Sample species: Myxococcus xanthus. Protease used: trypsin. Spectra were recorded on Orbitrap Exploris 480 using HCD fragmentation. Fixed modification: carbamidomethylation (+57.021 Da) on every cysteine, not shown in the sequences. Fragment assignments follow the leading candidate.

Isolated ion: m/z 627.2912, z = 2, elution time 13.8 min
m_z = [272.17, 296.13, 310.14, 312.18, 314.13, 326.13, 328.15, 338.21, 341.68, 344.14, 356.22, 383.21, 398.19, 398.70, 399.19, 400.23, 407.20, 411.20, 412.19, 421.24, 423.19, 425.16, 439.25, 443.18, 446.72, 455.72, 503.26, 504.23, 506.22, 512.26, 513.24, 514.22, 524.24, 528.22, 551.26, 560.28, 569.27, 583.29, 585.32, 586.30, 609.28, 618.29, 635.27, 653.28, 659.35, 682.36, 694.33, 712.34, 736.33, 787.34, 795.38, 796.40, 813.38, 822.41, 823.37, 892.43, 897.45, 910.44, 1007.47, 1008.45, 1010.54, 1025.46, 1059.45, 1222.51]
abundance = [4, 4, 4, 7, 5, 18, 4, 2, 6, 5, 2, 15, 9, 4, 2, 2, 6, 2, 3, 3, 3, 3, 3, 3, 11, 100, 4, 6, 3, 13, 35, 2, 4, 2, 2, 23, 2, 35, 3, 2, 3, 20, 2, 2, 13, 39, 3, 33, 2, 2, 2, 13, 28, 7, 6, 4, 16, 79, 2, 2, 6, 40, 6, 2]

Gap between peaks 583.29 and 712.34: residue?
For a gap of 129.05, the match is glutamate (E), with residue mass 129.04.

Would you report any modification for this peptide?
No modification to report.

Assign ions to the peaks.
312.18 is y2, 383.21 is y3, 512.26 is y4, 583.29 is y5, 712.34 is y6, 813.38 is y7, 407.20 is y7^2, 910.44 is y8, 455.72 is y8^2, 1025.46 is y9, 513.24 is y9^2, 344.14 is b3, 694.33 is y6-H2O, 398.19 is y7-H2O^2, 892.43 is y8-H2O, 446.72 is y8-H2O^2, 1008.45 is y9-NH3, 504.23 is y9-H2O^2, 326.13 is b3-H2O, 423.19 is b4-H2O, 524.24 is b5-H2O, 653.28 is b6-H2O, 618.29 is p-H2O^2, 296.13 is internal-DPT-H2O, 310.14 is internal-PTE-H2O, 314.13 is internal-DPT, 328.15 is internal-PTE, 399.19 is internal-PTEA, 443.18 is internal-DPTE

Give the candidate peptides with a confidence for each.
1. EVDPTEAEAHR (confidence 0.99)